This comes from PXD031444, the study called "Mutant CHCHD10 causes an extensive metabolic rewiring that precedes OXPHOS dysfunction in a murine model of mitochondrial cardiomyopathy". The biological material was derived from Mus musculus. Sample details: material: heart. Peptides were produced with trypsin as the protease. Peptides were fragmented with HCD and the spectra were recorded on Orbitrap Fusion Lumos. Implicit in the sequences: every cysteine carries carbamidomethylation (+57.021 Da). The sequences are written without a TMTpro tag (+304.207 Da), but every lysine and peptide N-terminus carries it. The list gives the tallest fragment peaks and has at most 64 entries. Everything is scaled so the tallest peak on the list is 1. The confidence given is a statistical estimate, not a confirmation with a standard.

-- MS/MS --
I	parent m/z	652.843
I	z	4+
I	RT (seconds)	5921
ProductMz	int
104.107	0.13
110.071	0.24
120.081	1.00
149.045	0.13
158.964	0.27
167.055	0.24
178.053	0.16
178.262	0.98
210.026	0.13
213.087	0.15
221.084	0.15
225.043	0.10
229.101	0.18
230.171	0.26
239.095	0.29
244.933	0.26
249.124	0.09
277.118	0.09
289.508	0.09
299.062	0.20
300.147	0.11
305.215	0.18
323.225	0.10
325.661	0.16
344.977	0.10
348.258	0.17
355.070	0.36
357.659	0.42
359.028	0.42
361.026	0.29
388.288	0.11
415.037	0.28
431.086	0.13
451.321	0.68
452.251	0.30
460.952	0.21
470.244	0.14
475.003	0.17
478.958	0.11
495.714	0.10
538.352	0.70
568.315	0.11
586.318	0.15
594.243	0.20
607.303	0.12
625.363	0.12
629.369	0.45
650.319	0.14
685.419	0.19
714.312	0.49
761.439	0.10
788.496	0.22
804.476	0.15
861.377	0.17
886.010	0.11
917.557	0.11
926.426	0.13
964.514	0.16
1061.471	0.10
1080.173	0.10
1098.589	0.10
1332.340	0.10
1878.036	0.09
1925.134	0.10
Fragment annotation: y_1 +K at 451.321; y_2 +S at 538.352; y_4 +HI at 788.496; y_8^2 at 629.369; b_1 +M(+15.99) at 452.251; b_3 +M(+15.99)D at 714.312; b_4 +F at 861.377; b_3-CH4SO at 650.319; b_5-CH4SO at 926.426; int(PMLQ) at 470.244; int(PMLQH) at 607.303; immonium H at 110.071; immonium F at 120.081; cleaved tag at 305.215
Proposed sequence: M(+15.99)M(+15.99)DFETFLPMLQHISK (90%)
Modifications: oxidation on M1 and oxidation on M2; Molecular formula: C105[13C]14H188N22[15N]4O32S3; Protein match: Myosin light chain 3 (Myl3, P09542); Protein positions: 117-132; Species: Mus musculus; Neutral mass: 2607.343 Da